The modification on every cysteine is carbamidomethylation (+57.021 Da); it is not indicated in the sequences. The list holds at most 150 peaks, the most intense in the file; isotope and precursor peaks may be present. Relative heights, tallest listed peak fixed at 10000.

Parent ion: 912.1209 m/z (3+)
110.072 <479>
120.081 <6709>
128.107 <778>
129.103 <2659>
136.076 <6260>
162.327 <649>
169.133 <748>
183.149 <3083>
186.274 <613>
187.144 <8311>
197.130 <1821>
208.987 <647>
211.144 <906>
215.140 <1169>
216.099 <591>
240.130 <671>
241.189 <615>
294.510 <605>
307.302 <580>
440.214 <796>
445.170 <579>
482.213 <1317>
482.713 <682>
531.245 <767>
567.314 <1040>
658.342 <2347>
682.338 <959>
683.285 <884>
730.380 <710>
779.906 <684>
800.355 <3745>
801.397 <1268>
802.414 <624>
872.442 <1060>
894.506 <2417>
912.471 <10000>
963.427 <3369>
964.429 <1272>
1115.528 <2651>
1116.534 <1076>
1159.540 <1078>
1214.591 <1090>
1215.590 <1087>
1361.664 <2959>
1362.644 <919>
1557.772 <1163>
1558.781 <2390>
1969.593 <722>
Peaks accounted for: 567.314: y4; 730.380: y5; 801.397: y6; 872.442: y7; 1115.528: y9; 1214.591: y10; 1361.664: y11; 1557.772: y13; 215.140: b2; 129.103: y1-H2O; 197.130: b2-H2O; 1159.540: b11-H2O; 187.144: a2; 183.149: internal IP-CO; 211.144: internal IP; 440.214: internal PLGGD; 120.081: imm F; 136.076: imm Y; 1116.534: y9 13C; 1215.590: y10 13C
Sequence: TIPLGGDCTVYPVFVNEAAYYEKK
Posterior probability: 90%
Could also be: none found
PTMs: only the fixed ones
Elemental formula: C126H188N28O38S
Monoisotopic mass: 2733.3360 Da
Share of listed intensity explained: 54%
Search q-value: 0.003
From protein: Aspartoacylase (ASPA, P45381)
Species: Homo sapiens
Order not fixed by the main ion series: T1-I2, P3-Y11, P12-V13, N16-E17, Y21-K24

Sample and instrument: Biological source: Homo sapiens. Recorded for this sample: run type: fraction series; material: kidney cortex biopsy, pooled; fraction: gel slice 16. Proteins were proteolysed with trypsin. The instrument used was Q Exactive HF.